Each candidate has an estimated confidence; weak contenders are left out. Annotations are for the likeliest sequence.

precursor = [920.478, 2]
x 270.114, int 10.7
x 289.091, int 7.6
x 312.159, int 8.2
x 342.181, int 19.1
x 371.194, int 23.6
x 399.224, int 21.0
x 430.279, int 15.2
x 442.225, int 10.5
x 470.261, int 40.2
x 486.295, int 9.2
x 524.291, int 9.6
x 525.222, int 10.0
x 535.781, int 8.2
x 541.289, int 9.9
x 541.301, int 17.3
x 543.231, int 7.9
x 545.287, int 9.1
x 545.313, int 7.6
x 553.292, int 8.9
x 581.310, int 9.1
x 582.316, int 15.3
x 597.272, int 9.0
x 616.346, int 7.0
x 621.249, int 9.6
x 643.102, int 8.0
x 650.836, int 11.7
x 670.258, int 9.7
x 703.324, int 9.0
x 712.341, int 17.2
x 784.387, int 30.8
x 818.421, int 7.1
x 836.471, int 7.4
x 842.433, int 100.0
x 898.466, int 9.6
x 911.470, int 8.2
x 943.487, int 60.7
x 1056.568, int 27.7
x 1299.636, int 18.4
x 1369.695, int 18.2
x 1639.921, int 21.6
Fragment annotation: y4 at 430.279, y5 at 545.313, y6 at 616.346, y8 at 842.433, y9 at 943.487, y10 at 1056.568, y13 at 1299.636, b4 at 399.224, b5 at 470.261, b6 at 541.301, b9 at 784.387, precursor-H2O(2+) at 911.470, VEAA internal at 371.194
ID: AVVEAAN(+0.98)GALTPEADAALR, 0.90
Chemical formula: C78H130N22O29; Theoretical neutral mass: 1838.9374 Da; Cleavages seen: 9 of 18; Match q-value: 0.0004; Source protein: Glutamate dehydrogenase (gdh, Q7XXT3); Location: 343-361; Neutral mass: 1838.941 Da; Order not fixed by the main ion series: A1-E4, N7-A9, P12-E13, A16-R19

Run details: Sampled organism(s): Chlamydomonas reinhardtii. Conditions of this sample: material: purified mitochondria; extract: immunoprecipitation eluate. Digested with trypsin. Spectra from Q Exactive.